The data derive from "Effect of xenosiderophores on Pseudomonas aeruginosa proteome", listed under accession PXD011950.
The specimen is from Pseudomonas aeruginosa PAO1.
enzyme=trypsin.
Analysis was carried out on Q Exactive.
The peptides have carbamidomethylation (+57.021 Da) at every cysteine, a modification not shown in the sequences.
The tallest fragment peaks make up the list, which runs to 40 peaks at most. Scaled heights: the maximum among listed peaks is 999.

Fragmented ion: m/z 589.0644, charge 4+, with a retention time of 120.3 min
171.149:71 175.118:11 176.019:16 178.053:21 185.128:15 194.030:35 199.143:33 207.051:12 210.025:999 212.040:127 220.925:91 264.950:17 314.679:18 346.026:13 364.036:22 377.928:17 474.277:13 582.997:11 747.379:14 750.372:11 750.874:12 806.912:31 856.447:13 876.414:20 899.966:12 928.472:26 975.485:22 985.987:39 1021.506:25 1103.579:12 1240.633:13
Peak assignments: y1 = 175.118; y3 = 474.277; y6 = 747.379; y7 = 876.414; y8 = 975.485; y9 = 1103.579; y10 = 1240.633; y12++ = 750.372; y13++ = 806.912; y14++ = 856.447; y15++ = 899.966; y16++ = 928.472; y17++ = 985.987; y18++ = 1021.506; b2 = 199.143; a2 = 171.149; y12++ M+1 = 750.874
Top hit: VVLADGSVLMQHKVETGDIWR
Chance of being right: 99%
Modifications: none
Precursor error: +1.1 ppm
Explained intensity: 21%
Cleavages seen: 15 of 20
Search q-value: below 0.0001
From protein: Isocitrate dehydrogenase [NADP] (idh, Q9I0L4)
Protein positions: 437-457
Observed mass: 2352.228 Da